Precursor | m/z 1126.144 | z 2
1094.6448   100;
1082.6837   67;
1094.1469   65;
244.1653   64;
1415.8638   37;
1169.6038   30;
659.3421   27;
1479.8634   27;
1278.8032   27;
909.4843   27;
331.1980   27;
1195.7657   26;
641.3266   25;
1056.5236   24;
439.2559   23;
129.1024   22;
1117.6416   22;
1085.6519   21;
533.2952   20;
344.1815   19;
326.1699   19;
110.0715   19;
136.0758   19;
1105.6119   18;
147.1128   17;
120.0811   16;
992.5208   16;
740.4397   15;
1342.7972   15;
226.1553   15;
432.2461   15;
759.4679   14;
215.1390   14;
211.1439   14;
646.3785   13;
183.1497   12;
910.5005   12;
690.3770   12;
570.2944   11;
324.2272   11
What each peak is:
147.1128  y1 +K
244.1653  y2 +P
331.1980  y3 +S
432.2461  y4 +T
533.2952  y5 +T
646.3785  y6 +L
759.4679  y7 +L
1082.6837  y10 +PLI
1195.7657  y11 +I
1342.7972  y12 +M[Oxidation]
1479.8634  y13 +H
740.4397  y13^2+
344.1815  b3 +ELT
659.3421  b6 +LMA
909.4843  b8 +LH
1056.5236  b9 +M[Oxidation]
1169.6038  b10 +I
690.3770  b12^2+ +PL
129.1024  y1-H2O
226.1553  y2-H2O
1278.8032  y12-CH4SO
1415.8638  y13-CH4SO
326.1699  b3-H2O
439.2559  b4-H2O
570.2944  b5-H2O
641.3266  b6-H2O
992.5208  b9-CH4SO
1105.6119  b10-CH4SO
215.1390  a2
1094.1469  parent-CH4SO^2+
1117.6416  parent-NH3^2+
183.1497  internal IP-CO
211.1439  internal IP
324.2272  internal IPL
110.0715  imm H
1094.6448  parent-CH4SO^2+ isotope
First choice: ELTLMALHM[Oxidation]IPLILLTTSPK
Probability correct: 0.99
Not ruled out: none
Calculated monoisotopic mass: 2250.2731 Da | Intensity explained: 93% | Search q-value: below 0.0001

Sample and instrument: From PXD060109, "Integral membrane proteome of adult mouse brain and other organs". Species sampled: Mus musculus. Cleaved with trypsin.